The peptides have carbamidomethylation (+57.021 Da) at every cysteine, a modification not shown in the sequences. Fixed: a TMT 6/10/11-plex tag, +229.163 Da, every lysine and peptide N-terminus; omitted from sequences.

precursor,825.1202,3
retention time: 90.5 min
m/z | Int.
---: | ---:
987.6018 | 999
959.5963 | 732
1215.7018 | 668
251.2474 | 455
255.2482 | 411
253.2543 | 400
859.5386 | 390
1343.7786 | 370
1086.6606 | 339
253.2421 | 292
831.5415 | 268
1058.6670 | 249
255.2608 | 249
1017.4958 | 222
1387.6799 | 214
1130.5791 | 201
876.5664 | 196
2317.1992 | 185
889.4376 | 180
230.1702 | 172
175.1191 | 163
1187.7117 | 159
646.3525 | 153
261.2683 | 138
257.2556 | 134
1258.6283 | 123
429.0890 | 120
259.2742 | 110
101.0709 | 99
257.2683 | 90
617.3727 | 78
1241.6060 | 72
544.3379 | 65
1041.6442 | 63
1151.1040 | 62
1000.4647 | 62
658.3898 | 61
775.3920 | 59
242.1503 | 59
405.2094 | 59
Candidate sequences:
- KGTLEDQIIQANPALEAFG 0.50
- SVQKISLHVRECDGTER via the M+1 peak 0.15
The evidence is split between these peptides.
Precursor neutral mass: 2472.339 Da
Interpreted peaks, assuming the first:
889.44 y9
1017.50 y10 +Q
1130.58 y11 +I
1343.78 b8
1000.46 y10-NH3
101.07 imm Q
230.17 tag ion

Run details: Derived from Cyprinodon variegatus. Digestion was done with trypsin. Instrument | LTQ Orbitrap Elite.